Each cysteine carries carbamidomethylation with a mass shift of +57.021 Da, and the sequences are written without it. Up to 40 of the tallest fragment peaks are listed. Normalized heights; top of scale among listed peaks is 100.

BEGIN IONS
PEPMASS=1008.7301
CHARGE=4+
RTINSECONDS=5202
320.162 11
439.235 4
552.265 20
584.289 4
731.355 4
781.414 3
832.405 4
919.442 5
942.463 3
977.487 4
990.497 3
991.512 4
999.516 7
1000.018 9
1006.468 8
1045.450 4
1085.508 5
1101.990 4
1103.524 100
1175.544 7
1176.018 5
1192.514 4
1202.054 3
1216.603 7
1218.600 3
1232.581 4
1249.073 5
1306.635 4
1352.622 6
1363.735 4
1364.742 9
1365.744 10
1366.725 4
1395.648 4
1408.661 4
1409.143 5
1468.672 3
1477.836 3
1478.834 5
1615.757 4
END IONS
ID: YGVFFDDDYDYLQHLKEPSGPSELIPSSTFSAHNR, 0.90
Mods: none
Chemical formula: C183H259N45O59
Calculated monoisotopic mass: 4030.8650 Da
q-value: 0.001
Taxon: Homo sapiens
Observed mass: 4030.891 Da
Stretches of unproven order: Y1-V3, F4-E17, P18-L24, S31-R35
Peak labels: 584.289 y5 | 731.355 y6 | 832.405 y7 | 919.442 y8 | 1006.468 y9 | 1103.524 y10 | 552.265 y10^2 | 1216.603 y11 | 942.463 y18^2 | 320.162 b3 | 1085.508 y10-H2O

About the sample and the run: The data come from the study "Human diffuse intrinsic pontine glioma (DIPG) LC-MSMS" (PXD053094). Material from Homo sapiens was analysed. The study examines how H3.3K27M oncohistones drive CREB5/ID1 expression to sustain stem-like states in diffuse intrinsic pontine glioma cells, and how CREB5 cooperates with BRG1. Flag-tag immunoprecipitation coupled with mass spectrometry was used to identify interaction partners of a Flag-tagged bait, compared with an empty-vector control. The sample: material: anti-Flag immunoprecipitate from whole-cell lysate; extract: Flag affinity pull-down, SDS-PAGE gel bands. Protease for the digest: trypsin. MS/MS on Q Exactive HF, fragmentation by HCD.